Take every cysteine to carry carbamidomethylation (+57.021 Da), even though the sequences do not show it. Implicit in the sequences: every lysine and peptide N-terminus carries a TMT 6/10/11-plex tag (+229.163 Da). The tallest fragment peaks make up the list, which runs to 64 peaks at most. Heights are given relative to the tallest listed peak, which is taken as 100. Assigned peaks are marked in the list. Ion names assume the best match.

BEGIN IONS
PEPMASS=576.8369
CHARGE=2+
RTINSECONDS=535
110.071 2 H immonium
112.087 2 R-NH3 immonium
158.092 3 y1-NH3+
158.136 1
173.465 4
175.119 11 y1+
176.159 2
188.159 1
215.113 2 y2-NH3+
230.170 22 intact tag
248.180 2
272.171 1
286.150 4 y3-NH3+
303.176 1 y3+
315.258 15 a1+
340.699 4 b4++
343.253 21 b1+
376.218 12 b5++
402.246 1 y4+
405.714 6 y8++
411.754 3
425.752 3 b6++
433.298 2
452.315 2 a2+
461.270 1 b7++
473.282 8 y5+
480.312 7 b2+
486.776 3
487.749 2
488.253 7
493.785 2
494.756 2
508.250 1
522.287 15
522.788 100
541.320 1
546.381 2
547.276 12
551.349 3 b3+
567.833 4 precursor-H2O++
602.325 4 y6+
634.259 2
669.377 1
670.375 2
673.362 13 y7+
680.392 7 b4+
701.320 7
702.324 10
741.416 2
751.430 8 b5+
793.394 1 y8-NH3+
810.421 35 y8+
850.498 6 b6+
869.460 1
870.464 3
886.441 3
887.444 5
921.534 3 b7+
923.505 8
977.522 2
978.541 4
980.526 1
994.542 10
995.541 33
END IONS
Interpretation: IHAEAVAGR (99%)
Mods: only the fixed ones
Precursor error: -1.9 ppm
Protein's organism: Chaetomium thermophilum
Measured neutral mass: 1151.659 Da
Order not shown by the fragments: none

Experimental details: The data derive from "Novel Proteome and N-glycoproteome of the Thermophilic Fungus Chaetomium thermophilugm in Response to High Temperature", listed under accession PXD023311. In terms of species, the sample is from Thermochaetoides thermophila. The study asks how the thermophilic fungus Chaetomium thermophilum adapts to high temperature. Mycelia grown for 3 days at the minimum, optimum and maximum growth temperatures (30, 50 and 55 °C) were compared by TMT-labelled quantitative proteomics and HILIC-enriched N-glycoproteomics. Proteolysis was carried out with trypsin. Fragmentation by HCD; spectra measured on Q Exactive Plus.